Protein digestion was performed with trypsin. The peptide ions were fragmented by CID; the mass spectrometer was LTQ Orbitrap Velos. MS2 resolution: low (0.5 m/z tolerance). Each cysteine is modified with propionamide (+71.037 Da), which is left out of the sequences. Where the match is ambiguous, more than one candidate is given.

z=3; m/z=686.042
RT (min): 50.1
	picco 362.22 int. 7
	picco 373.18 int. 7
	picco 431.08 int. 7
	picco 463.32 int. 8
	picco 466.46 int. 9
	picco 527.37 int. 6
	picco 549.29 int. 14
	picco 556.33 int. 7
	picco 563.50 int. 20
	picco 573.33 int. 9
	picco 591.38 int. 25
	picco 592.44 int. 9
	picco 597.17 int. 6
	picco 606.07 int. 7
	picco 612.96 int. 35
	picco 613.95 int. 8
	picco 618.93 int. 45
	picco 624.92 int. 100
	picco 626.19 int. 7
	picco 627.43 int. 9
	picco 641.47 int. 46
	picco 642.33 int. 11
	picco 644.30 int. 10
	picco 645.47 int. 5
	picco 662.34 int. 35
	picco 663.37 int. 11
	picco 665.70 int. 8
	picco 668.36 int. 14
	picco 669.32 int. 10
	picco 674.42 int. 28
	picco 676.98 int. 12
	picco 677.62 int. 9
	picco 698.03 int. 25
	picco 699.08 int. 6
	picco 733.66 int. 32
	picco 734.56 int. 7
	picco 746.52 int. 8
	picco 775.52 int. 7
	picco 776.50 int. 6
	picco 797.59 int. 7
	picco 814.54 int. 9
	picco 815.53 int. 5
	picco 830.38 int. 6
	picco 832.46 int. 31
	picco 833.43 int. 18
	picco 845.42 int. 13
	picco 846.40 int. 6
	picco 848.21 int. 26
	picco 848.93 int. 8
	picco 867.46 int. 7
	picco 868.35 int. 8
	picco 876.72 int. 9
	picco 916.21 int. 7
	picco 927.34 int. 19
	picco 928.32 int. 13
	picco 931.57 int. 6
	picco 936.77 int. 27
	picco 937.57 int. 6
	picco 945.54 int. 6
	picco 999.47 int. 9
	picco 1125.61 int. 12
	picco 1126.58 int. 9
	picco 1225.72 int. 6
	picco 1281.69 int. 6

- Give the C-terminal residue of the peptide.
  Lysine, i.e. K.

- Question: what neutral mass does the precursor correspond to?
  In daltons, 2055.104, from (m/z − 1.00728) × 3.

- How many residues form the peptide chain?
  Length: 21 residues.

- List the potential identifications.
  AIPLAMEGKDVVGIAQTGTGK
Match probability: 0.99

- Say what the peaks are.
  362.22 y4
463.32 y5
466.46 y10++ or b5
563.50 b11++
573.33 y12++ or y6-H2O
591.38 y6
592.44 y6 isotope
597.17 b6
612.96 b12++
624.92 y19+++
641.47 b13++
644.30 y7-H2O
645.47 y7-H2O isotope
662.34 y7
663.37 y7 isotope
665.70 y14++
698.03 b14++
733.66 b15++
775.52 y8
797.59 b16++
814.54 y9-H2O
832.46 y9
833.43 y9 isotope
848.21 b17++
867.46 b18-H2O++
876.72 b18++
927.34 b19++
931.57 y10
936.77 y19++
1125.61 b11
1126.58 b11 isotope
1281.69 b13

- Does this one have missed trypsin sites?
  The missed-cleavage count is 1, with no cut after K9.